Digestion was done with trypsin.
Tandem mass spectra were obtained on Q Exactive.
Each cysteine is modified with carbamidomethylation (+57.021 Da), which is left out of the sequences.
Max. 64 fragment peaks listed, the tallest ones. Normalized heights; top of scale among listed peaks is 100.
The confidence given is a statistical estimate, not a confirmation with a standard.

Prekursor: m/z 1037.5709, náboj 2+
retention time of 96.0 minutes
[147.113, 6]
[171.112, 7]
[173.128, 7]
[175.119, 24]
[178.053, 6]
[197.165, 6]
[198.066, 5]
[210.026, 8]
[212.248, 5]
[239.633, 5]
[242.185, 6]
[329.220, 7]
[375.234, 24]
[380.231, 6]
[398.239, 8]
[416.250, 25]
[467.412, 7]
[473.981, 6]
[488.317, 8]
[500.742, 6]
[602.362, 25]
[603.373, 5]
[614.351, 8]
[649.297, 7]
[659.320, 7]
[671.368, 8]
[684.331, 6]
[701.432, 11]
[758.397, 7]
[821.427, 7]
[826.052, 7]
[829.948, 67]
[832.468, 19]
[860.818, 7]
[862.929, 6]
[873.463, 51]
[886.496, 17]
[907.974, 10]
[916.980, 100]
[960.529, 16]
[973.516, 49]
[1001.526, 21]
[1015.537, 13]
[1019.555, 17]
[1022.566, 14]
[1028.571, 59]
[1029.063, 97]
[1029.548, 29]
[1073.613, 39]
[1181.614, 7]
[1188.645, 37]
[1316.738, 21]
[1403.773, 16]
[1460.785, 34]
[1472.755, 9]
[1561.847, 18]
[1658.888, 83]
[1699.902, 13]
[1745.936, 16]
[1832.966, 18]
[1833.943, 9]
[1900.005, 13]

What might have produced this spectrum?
{"KISSPTGSKDLQMVNISLR": "99%"}

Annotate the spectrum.
175.119 -> y1 | 375.234 -> y3 | 488.317 -> y4 | 602.362 -> y5 | 701.432 -> y6 | 832.468 -> y7 | 960.529 -> y8 | 1073.613 -> y9 | 1188.645 -> y10 | 1316.738 -> y11 | 1403.773 -> y12 | 1460.785 -> y13 | 1561.847 -> y14 | 1658.888 -> y15 | 829.948 -> y15^2 | 1745.936 -> y16 | 873.463 -> y16^2 | 1832.966 -> y17 | 916.980 -> y17^2 | 973.516 -> y18^2 | 242.185 -> b2 | 329.220 -> b3 | 416.250 -> b4 | 614.351 -> b6 | 671.368 -> b7 | 758.397 -> b8 | 886.496 -> b9 | 1001.526 -> b10 | 1472.755 -> b14 | 1699.902 -> b16 | 1900.005 -> b18 | 821.427 -> y15-NH3^2 | 907.974 -> y17-H2O^2 | 398.239 -> b4-H2O | 1028.571 -> precursor-H2O^2 | 1029.063 -> precursor-NH3^2

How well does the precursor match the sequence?
We calculate m/z 1037.5699, so the error is +1.0 ppm.

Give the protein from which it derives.
Prohibitin-2 (PHB2, Q99623, Homo sapiens), residues 89 to 107 (other genes whose proteins hold it: 1).

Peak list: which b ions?
b2, b3, b4, b6, b7, b8, b9, b10, b14, b16 and b18.